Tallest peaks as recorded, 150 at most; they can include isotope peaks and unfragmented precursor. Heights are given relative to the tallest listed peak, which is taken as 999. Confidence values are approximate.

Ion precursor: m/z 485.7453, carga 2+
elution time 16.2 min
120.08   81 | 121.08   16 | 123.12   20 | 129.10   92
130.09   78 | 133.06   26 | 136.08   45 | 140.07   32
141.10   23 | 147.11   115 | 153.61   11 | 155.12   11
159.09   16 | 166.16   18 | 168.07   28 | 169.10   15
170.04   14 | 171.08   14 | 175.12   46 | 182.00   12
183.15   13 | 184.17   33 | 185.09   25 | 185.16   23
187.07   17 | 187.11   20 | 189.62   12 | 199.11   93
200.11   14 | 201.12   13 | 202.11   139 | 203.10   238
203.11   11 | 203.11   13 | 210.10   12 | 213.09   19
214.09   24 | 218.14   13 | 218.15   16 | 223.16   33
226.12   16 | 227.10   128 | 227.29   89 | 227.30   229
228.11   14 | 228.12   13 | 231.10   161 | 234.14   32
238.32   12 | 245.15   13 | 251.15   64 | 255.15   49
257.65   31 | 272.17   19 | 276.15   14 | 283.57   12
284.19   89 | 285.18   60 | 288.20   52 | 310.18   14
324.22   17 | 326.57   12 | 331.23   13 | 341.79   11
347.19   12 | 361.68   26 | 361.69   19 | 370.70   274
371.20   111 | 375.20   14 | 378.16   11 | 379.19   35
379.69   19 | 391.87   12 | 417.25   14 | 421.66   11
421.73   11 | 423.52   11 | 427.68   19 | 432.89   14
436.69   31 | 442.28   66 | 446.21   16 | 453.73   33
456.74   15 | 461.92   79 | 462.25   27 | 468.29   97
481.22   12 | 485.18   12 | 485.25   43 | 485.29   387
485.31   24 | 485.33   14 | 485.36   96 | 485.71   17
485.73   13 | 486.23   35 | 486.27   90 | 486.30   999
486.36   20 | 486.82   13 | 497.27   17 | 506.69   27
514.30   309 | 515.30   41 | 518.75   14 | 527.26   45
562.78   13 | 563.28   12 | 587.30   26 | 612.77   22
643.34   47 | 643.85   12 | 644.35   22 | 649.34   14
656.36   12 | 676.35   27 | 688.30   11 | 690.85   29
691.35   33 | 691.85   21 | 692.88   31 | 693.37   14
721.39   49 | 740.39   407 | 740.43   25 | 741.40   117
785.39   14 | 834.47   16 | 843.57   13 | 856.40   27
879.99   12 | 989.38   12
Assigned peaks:
175.12  y1+
203.10  a2+
213.09  b2-H2O+
231.10  b2+
257.65  y4++
288.20  y2+
361.69  y6-H2O++
370.70  y6++
371.20  y6++ iso1
417.25  y3+
497.27  y4-NH3+
514.30  y4+
515.30  y4+ iso1
643.34  y5+
644.35  y5+ iso1
740.39  y6+
741.40  y6+ iso1
Interpretation: TEPEPELR
Confidence in the match: 99%
PTMs: none
Matched intensity: 28%
Bonds covered: 6 of 7
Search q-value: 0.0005
Organism: Homo sapiens
Residues the ladder does not order: T1-E2

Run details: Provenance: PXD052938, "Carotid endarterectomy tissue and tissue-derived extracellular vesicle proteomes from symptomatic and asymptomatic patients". Source species: Homo sapiens. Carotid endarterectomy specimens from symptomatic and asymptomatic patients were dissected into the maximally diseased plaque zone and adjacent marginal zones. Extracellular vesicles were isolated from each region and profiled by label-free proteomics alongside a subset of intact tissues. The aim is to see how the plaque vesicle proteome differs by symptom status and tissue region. Enzyme: trypsin. Fragmentation by HCD; spectra measured on Orbitrap Exploris 480.